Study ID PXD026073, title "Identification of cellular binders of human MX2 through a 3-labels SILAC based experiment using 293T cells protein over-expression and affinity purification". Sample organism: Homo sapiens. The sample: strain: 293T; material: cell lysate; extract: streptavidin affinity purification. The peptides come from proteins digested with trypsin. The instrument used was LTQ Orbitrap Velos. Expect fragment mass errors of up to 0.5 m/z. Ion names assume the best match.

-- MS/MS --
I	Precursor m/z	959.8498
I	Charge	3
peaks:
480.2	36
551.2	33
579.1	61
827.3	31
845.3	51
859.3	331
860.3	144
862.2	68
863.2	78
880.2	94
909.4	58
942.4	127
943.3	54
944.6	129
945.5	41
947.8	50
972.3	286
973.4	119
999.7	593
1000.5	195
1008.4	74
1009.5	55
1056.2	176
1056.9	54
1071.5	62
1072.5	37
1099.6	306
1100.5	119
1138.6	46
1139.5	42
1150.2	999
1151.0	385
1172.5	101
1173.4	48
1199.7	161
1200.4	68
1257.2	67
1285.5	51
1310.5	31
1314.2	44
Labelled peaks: 859.3 (y7); 972.3 (y8 +L); 1071.5 (y9 +V); 1172.5 (y10 +T); 1285.5 (y11 +L); 999.7 (y17++); 1056.2 (y18++ +L); 1099.6 (y19++ +S); 1150.2 (y20++ +T); 1199.7 (y21++ +V); 1257.2 (y22++ +D); 1314.2 (y23++ +N); 480.2 (b4); 579.1 (b5 +V); 880.2 (b8 +TSL); 862.2 (b8-H2O); 863.2 (b8-NH3); 944.6 (b17-H2O++); 942.4 (y16-NH3++ or y16-H2O++); 860.3 (y7 iso1); 973.4 (y8 iso1); 1072.5 (y9 iso1); 1173.4 (y10 iso1)
Top candidate: YSNDVTSLPFLLEILTVLPEEVHSR(+6)
Certainty: 0.99
Not ruled out: none close
Modified residues: a heavy SILAC label on R25
Theoretical neutral mass: 2876.5267 Da
Precursor mass error: +0.3 ppm
Explained intensity: 75%
Measured neutral mass: 2876.528 Da